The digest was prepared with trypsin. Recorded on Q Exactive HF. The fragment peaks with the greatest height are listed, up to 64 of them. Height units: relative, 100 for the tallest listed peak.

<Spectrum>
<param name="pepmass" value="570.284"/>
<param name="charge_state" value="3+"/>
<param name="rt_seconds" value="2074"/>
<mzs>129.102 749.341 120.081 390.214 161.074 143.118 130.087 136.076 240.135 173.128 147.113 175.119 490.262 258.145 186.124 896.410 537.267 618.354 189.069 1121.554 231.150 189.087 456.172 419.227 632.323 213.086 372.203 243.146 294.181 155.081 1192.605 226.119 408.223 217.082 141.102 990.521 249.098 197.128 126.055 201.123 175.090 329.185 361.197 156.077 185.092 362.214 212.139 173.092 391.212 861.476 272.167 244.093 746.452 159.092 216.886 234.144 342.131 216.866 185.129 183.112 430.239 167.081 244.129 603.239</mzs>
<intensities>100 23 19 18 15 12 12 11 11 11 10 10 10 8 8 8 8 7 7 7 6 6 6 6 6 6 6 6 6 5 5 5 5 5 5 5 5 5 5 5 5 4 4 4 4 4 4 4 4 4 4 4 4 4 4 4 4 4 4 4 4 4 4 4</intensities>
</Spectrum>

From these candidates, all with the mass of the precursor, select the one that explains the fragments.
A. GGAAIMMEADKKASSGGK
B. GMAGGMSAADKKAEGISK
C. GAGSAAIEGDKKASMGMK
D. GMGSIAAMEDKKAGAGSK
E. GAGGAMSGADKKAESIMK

(D)
b and y ions matched to peaks: 1 for A, 3 for B, 1 for C, 12 for D and 1 for E.

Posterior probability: 99%
Fragment matches: 129.102 = y(1)-H2O | 161.074 = a(2) | 130.087 = y(1)-NH3 | 240.135 = int(GSI-H2O) | 147.113 = y(1) | 490.262 = y(6) | 258.145 = int(GSI) | 618.354 = y(7) | 189.069 = b(2) | 1121.554 = y(11) | 419.227 = y(5) | 632.323 = y(13)++ | 1192.605 = y(12) | 990.521 = y(10) | 173.092 = y(4)-NH3++ | 861.476 = y(9) | 746.452 = y(8) | 234.144 = y(2)